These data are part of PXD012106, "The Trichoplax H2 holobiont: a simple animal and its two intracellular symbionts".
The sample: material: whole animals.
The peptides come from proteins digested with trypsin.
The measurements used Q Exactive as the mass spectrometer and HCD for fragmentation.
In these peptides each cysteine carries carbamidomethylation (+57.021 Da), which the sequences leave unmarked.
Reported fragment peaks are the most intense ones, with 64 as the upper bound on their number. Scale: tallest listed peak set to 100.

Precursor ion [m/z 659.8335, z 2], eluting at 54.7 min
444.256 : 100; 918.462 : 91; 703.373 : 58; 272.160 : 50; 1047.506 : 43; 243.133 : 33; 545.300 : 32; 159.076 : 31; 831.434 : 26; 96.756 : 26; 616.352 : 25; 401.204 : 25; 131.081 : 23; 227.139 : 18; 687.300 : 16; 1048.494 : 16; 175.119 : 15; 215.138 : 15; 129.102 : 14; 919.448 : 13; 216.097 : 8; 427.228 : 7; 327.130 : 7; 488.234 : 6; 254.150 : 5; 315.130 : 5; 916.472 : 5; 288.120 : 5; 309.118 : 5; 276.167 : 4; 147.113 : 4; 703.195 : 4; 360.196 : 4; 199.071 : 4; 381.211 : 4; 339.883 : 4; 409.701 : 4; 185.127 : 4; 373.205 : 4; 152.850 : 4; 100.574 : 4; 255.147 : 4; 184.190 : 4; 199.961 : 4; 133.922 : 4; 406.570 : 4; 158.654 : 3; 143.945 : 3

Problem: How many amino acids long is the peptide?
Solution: 13 residues.

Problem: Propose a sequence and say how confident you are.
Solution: {"SAIESQSATPATR": "high"}

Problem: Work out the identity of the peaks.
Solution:
y4: 444.26
y9: 918.46
y7: 703.37
b3: 272.16
y10: 1047.51
int(IE): 243.13
y5: 545.30
b2: 159.08
y8: 831.43
b4: 401.20
a2: 131.08
y1: 175.12
int(IE-28): 215.14
int(SQ): 216.10
y4-17: 427.23
b5: 488.23
b3-18: 254.15
y2: 276.17
int(AI): 185.13
a4: 373.21

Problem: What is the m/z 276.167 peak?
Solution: m/z 276.167: y2, the last 2 residues (TR), charge 1+.

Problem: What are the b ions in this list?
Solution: b2, b3, b4 and b5.

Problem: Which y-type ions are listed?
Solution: y1, y2, y4, y5, y7, y8, y9 and y10.

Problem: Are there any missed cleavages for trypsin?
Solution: There are none.